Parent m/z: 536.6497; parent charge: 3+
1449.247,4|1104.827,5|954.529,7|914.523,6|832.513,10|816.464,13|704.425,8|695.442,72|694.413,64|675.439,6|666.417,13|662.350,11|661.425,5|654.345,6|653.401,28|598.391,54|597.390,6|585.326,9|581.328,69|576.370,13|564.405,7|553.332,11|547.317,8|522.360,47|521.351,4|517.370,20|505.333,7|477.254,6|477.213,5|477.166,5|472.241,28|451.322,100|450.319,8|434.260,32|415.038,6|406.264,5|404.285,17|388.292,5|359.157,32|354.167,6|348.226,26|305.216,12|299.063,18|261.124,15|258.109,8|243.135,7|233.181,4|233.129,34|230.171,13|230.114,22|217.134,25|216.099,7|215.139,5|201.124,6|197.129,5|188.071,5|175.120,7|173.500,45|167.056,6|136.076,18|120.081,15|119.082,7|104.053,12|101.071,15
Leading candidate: TQEILSQLPFK(+304.21) - confident
Share of listed intensity explained: 36%
Backbone bonds with an ion: 7 of 10
Stretches of unproven order: T1-Q2, S6-L8
Peak labels: 101.071: Imm-Q | 120.081: Imm-F | 230.114: b2 | 305.216: cleaved tag | 348.226: y3^2 | 359.157: b3 | 451.322: y1 | 472.241: b4 | 585.326: b5 | 598.391: y2 | 654.345: b6-18 | 695.442: y3
Another precursor seems to contribute: (+304.21)-EFIPYMAK(+304.21), 3+, precursor 536.31. Ions: 522.360: y2 | 581.328: b2 | 653.401: y3 | 694.413: b3 | 816.464: y4 | 954.529: b5

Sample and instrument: Source organism: Mus musculus. enzyme=trypsin. Instrument = Orbitrap Fusion; fragmentation = HCD.